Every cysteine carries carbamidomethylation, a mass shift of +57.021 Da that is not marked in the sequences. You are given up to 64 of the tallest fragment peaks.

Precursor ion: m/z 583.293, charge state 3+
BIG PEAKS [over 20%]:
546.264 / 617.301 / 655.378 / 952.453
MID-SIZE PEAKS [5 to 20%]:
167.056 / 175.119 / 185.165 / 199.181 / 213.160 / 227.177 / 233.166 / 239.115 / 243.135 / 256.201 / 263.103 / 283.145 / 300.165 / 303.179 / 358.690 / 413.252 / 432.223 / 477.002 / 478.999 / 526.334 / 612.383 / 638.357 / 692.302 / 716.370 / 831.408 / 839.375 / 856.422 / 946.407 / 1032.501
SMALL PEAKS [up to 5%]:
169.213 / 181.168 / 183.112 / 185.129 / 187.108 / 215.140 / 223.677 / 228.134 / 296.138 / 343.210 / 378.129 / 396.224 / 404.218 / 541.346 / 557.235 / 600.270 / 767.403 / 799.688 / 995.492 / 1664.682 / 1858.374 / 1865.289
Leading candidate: [Carbamyl]-KQLLEFDDVANEQR - 0.45; else K[Carbamyl]QLLEFDDVANEQR - 0.45
The fragments leave the site open.
Measured neutral mass: 1746.857 Da
Peak assignments, taking the likeliest candidate: 175.119 -> y_1, 199.181 -> int LL-CO, 215.140 -> int LE-CO, 227.177 -> int LL, 243.135 -> int LE, 263.103 -> int FD, 283.145 -> b_2-NH3, 300.165 -> b_2, 303.179 -> y_2, 358.690 -> y_6++, 378.129 -> int FDD, 396.224 -> b_3-NH3, 413.252 -> b_3, 432.223 -> y_3, 526.334 -> b_4, 546.264 -> y_4, 600.270 -> y_5-NH3, 617.301 -> y_5, 638.357 -> b_5-NH3, 655.378 -> b_5, 716.370 -> y_6, 831.408 -> y_7, 1032.501 -> b_8

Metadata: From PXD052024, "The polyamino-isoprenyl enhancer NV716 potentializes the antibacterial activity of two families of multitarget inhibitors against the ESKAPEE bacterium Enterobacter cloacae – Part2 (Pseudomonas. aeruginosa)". Taxonomy: Pseudomonas aeruginosa BWHPSA046. Experimental condition: strain: PAO1; material: total cell lysate; extract: streptavidin enrichment of desthiobiotin-clicked proteins. The digesting enzyme was trypsin. Instrument for these spectra: Q Exactive Plus. The software merged each recognised isotope cluster into one peak at charge 1.